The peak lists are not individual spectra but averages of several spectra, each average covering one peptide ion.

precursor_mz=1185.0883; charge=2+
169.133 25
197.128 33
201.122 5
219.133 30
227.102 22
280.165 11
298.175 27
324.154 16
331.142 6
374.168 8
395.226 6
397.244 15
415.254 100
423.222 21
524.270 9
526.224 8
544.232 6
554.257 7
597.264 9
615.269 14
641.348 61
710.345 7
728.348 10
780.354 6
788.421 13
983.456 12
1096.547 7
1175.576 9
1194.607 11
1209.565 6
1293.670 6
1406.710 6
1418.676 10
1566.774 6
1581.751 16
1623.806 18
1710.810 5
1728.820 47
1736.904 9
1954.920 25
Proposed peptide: STSGGTAALGC(cam)LVKDYFPEPVTV, 99%
Calculated monoisotopic mass: 2368.1621 Da
Assignments:
mz,ion
219.133,y2 +TV
415.254,y4 +PV
641.348,y6 +PE
788.421,y7 +F
1194.607,y10 +KDY
1293.670,y11 +V
1566.774,y13 +C(cam)L
1623.806,y14 +G
1736.904,y15 +L
1175.576,b13
1418.676,b15 +KD
1581.751,b16 +Y
1728.820,b17 +F
1954.920,b19 +PE
201.122,y2-H2O
397.244,y4-H2O
544.232,b7-H2O
615.269,b8-H2O
728.348,b9-H2O
1710.810,b17-H2O
169.133,int(PV-CO)
197.128,int(PV)
227.102,int(PE)
280.165,int(PVT-H2O)
298.175,int(PVT)
324.154,int(PEP)
331.142,int(LGC(cam))
374.168,int(FPE)
423.222,int(PEPV)
524.270,int(PEPVT)
554.257,int(KDYF)

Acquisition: Fragmentation: HCD.